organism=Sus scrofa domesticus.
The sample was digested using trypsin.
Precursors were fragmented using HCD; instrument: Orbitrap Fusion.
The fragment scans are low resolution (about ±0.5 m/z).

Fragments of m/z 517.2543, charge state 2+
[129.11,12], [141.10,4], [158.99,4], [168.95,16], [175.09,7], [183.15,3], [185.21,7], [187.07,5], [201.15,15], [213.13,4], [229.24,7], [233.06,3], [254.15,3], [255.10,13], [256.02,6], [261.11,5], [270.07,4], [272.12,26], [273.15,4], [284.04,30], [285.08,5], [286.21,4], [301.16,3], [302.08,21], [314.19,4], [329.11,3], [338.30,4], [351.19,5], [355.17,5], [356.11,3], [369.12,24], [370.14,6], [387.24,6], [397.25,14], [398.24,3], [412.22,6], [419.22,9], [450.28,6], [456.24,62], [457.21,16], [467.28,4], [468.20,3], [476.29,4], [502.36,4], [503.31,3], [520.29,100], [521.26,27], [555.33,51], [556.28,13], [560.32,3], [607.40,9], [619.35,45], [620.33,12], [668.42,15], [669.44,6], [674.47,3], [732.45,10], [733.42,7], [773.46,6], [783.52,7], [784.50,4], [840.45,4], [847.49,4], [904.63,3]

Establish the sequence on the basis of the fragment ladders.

A precursor at m/z 517.2543 with charge 2+ means a neutral mass of 1032.494 Da.

y series, read from the C-terminus, starting from water plus a proton (19.018):
y1 175.09: +156.07 = R
y2 272.12: +97.03 = P
y3 419.22: +147.10 = a gap consistent with F, or M(+15.99)
y4 520.29: +101.07 = T
y5 619.35: +99.06 = V
y6 732.45: +113.10 = L/I
y7 847.49: +115.04 = D
From the final y ion to the whole peptide (MH+): 186.01 = a gap that could be W, or A + D, or E + G, or S + V

b series read N-terminus first; origin at a proton (1.007):
b(n) 187.07: +186.06 = a gap that could be W, or A + D, or E + G, or S + V
b(n) 302.08: +115.01 = D

Combined: [186.06 Da]DLVT[147.10 Da]PR. These steps give only the mass of each gap. L is written for L/I.

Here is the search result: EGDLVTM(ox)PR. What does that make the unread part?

- EG: calculated 186.064, observed 186.06
- M(ox): calculated 147.035, observed 147.10
Its calculated mass is 1032.491 Da, and the precursor gives 1032.494.

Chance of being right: 99%
Peak identities: 158.99 = a(2)+, 168.95 = b(2)-H2O+, 175.09 = y(1)+, 187.07 = b(2)+, 254.15 = y(2)-H2O+, 255.10 = y(2)-NH3+, 272.12 = y(2)+, 284.04 = b(3)-H2O+, 302.08 = b(3)+, 387.24 = a(4)+, 397.25 = b(4)-H2O+, 398.24 = b(4)-H2O+ 13C, 419.22 = y(3)+, 520.29 = y(4)+, 521.26 = y(4)+ 13C, 619.35 = y(5)+, 620.33 = y(5)+ 13C, 732.45 = y(6)+, 847.49 = y(7)+